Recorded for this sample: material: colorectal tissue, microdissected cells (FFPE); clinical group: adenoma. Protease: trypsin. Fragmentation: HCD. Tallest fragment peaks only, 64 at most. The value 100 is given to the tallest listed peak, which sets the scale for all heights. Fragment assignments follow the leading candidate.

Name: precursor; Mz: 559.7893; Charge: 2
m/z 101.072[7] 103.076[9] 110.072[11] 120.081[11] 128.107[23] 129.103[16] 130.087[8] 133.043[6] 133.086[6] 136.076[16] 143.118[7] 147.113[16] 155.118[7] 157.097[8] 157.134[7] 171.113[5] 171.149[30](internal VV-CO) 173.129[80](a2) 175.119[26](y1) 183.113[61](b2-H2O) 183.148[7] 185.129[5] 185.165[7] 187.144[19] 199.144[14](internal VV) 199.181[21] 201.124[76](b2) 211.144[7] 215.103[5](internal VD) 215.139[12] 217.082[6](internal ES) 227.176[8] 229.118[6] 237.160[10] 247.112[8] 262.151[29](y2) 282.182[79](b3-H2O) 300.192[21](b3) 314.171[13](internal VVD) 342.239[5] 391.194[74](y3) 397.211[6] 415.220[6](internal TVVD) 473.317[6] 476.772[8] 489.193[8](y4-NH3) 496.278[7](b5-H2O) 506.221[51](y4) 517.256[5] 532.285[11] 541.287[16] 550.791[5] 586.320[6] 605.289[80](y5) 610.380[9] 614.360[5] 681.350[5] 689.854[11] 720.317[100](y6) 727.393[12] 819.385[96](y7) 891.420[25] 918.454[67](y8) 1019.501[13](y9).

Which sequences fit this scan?
VTVVDVN(deam)ESR (confidence 99%)

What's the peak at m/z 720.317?
Ion y6 is the peak at m/z 720.317: the last 6 residues (DVNESR), charge 1+.

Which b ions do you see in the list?
b2 and b3.

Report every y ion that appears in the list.
y1, y2, y3, y4, y5, y6, y7, y8 and y9.

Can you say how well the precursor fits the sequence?
theoretical_mz=559.7880; error=+2.3 ppm.